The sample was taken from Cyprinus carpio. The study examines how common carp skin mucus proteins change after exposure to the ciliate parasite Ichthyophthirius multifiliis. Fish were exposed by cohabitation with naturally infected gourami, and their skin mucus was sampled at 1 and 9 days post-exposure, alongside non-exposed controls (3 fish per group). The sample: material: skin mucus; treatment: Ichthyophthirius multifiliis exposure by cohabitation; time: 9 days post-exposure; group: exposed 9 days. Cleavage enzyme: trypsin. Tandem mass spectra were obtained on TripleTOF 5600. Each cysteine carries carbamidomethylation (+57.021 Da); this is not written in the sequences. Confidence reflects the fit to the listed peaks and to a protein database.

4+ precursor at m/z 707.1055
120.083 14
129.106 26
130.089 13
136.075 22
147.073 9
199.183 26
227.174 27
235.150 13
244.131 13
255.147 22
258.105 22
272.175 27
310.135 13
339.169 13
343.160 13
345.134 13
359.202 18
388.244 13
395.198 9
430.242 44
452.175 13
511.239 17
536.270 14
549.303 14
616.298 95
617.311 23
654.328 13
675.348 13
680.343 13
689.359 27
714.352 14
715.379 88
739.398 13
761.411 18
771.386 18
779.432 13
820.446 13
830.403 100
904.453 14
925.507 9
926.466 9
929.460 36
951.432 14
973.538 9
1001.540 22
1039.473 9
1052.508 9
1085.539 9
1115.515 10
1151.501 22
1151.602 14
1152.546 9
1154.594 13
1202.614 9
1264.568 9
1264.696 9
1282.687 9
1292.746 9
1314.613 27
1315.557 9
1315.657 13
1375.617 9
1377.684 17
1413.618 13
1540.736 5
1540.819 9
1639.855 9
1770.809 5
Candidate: IISAEKHPDADSLYVEQVDVGEASPR (firm)
Mods: none; Chemical formula: C122H193N33O44; Calculated monoisotopic mass: 2824.3879 Da; Explained intensity: 49%; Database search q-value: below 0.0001; Neutral mass: 2824.393 Da; Stretches of unproven order: S3-E5, K6-H7, P8-L13, E16-Q17, G21-E22, P25-R26
Assigned peaks:
830.403,y(8)
616.298,y(6)
715.379,y(7)
430.242,y(4)
929.460,y(9)
227.174,b(2)
272.175,y(2)
689.359,b(13) 2+
199.183,a(2)
136.075,Imm-Y
255.147,y(2)-NH3
359.202,y(3)
771.386,y(21) 3+
1377.684,b(13)
680.343,b(13)-H2O 2+
343.160,int. QVD
779.432,b(7)
1639.855,b(15)
1540.736,b(14)